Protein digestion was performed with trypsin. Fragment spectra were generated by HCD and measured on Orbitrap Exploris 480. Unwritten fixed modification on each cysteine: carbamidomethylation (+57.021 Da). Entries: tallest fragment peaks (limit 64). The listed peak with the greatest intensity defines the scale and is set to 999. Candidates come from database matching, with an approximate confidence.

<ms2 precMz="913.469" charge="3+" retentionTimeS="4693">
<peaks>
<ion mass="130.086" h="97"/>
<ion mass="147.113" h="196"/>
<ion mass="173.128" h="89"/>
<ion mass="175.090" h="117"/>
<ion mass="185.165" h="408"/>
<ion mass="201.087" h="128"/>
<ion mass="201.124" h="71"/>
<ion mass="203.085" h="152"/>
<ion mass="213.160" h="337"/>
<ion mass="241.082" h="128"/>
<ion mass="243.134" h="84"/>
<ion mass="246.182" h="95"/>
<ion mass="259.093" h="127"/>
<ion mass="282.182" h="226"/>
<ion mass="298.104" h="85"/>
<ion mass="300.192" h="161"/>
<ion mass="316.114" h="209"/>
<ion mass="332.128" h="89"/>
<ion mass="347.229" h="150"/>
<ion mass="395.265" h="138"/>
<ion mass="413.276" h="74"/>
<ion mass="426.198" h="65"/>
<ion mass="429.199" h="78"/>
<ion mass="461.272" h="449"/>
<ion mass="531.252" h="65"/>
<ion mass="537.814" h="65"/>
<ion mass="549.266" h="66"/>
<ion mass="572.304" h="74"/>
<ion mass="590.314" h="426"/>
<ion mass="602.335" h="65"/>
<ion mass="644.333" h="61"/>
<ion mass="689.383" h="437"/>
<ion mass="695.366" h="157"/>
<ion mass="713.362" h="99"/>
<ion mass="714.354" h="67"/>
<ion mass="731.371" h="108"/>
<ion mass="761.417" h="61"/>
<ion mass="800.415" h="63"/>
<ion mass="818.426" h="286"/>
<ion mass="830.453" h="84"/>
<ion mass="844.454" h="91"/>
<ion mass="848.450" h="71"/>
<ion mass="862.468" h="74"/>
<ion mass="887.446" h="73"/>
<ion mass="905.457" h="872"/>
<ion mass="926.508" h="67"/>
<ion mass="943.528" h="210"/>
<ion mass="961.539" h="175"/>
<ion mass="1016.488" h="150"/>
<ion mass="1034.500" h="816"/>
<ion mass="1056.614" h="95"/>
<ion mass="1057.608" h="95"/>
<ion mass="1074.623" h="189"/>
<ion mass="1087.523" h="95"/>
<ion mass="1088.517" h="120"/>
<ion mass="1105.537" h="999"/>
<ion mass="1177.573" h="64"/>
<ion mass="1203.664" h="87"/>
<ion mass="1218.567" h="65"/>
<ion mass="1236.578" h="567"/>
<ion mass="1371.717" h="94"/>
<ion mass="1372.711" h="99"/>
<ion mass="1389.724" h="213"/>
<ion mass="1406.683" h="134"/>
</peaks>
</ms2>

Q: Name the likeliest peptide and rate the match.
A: LVSIFNSSLIEEGLMAESEVENTVK
Reliability: confident, 99%

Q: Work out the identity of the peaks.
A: y1 = 147.113, y2 = 246.182, y3 = 347.229, y4 = 461.272, y5 = 590.314, y6 = 689.383, y7 = 818.426, y8 = 905.457, y9 = 1034.500, y10 = 1105.537, y11 = 1236.578, y13 = 1406.683, b2 = 213.160, b3 = 300.192, b4 = 413.276, b7 = 761.417, b8 = 848.450, b9 = 961.539, b10 = 1074.623, b11 = 1203.664, b13 = 1389.724, y1-NH3 = 130.086, y5-H2O = 572.304, y7-H2O = 800.415, y8-H2O = 887.446, y9-H2O = 1016.488, y10-H2O = 1087.523, y10-NH3 = 1088.517, y11-H2O = 1218.567, b3-H2O = 282.182, b4-H2O = 395.265, b9-H2O = 943.528, b10-H2O = 1056.614, b13-H2O = 1371.717, b13-NH3 = 1372.711, a2 = 185.165, int SI-CO = 173.128, int MA-CO = 175.090, int AE = 201.087, int SI = 201.124, int MA = 203.085, int EE-H2O = 241.082, int IE = 243.134, int EE = 259.093, int EEG-H2O = 298.104, int EEG = 316.114, int MAE = 332.128, int IEEG = 429.199, b10-H2O 13C = 1057.608

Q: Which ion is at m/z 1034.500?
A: m/z: 1034.500 | Ion: y9 | Description: the last 9 residues (ESEVENTVK), charge 1+

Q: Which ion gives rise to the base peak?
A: Ion: y10. m/z: 1105.537. Corresponds to the last 10 residues (AESEVENTVK), charge 1+.